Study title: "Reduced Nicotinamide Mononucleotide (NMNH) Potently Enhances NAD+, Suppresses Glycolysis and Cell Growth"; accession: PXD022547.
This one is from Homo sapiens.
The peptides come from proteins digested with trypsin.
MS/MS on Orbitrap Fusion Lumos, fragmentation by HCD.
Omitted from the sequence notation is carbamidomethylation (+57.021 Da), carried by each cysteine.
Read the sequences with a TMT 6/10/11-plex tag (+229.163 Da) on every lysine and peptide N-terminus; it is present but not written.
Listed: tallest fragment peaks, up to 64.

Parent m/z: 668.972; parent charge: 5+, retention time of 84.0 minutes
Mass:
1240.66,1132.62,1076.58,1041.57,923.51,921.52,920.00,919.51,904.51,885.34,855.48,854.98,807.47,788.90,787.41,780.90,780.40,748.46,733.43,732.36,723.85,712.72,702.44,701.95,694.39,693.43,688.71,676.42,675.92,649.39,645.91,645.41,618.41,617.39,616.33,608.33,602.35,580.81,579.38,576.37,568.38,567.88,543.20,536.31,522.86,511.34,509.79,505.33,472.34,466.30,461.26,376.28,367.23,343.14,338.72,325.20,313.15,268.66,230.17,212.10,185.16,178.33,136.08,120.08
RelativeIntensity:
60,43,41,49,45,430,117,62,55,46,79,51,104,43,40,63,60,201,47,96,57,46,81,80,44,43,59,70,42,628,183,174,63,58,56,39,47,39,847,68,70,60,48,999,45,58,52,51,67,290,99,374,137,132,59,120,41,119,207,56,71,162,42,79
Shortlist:
1) HVIPMNPNTDDLFKAVGDGIVLCK (high)
Molecular formula: C141[13C]12H249N34[15N]3O41S2
Calculated monoisotopic mass: 3339.8292 Da
Intensity explained: 70%
Backbone bonds with an ion: 17 of 23
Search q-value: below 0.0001
From protein: Plastin-3 (PLS3, P13797)
Position in protein: 145-168
Neutral mass: 3339.824 Da
Stretches of unproven order: T9-D11, F13-K14, V16-G19
What each peak is:
  120.08 immonium F
  212.10 internal NP
  230.17 tag ion
  268.66 y2²⁺
  313.15 internal PNT
  325.20 y3²⁺
  338.72 b4²⁺
  343.14 internal PMN
  367.23 b1
  376.28 y1
  461.26 b6²⁺
  466.30 b2
  505.33 internal FK
  509.79 b7²⁺
  536.31 y2
  543.20 internal PNTDD
  576.37 internal FKA
  579.38 b3
  608.33 b9-H2O²⁺
  649.39 y3
  694.39 b14³⁺
  723.85 b11-NH3²⁺
  732.36 b11²⁺
  748.46 y4
  788.90 b12²⁺
  807.47 b5
  921.52 b6
  1076.58 b15²⁺
  1132.62 b8
  1240.66 b19²⁺